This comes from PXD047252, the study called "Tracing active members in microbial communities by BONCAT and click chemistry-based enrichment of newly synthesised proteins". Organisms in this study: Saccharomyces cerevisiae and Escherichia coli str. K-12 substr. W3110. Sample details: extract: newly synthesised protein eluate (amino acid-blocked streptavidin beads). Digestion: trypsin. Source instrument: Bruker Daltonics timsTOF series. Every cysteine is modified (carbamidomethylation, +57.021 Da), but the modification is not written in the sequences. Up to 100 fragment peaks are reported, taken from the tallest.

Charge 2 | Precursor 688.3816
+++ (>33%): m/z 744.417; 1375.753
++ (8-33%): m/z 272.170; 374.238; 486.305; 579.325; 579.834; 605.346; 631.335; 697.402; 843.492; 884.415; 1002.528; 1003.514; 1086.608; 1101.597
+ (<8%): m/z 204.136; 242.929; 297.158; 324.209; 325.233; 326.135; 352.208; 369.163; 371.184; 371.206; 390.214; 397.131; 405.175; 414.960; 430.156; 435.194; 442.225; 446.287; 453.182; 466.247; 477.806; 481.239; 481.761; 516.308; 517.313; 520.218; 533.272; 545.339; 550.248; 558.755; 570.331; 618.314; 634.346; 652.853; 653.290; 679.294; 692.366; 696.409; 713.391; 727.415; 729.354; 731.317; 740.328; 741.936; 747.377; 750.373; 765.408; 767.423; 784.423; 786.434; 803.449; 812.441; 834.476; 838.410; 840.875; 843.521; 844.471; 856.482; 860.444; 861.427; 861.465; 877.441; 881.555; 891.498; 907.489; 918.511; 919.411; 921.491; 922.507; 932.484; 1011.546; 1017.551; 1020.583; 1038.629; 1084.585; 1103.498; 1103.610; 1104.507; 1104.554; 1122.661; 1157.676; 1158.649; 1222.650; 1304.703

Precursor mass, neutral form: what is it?
The value is 1374.749 Da, the product of (m/z − 1.00728) and 2.

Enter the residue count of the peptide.
A total of 14 residues.

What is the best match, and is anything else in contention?
AFADKVLDAAVAGK - 0.99

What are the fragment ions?
y2 204.14
y4 374.24
y6 516.31
y7 631.34
y8 744.42
y9 843.49
y10^2+ 486.31
y11 1086.61
y12^2+ 579.33
y13 1304.70
y13^2+ 652.85
b4 405.18
b5 533.27
b8 860.44
b9^2+ 466.25
b10 1002.53
b11 1101.60
y12-H2O^2+ 570.33
b7-H2O 727.42
b11-NH3 1084.59
precursor 1375.75

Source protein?
Elongation factor Ts (tsf, P0A6P3, Escherichia coli), residues 91 to 104.

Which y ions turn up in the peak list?
y2, y4, y6, y7, y8, y9, y10, y11, y12 and y13.

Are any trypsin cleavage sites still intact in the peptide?
1, C-terminal to K5.

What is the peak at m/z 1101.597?
The signal at m/z 1101.597 corresponds to b11, namely the first 11 residues (AFADKVLDAAV), charge 1+.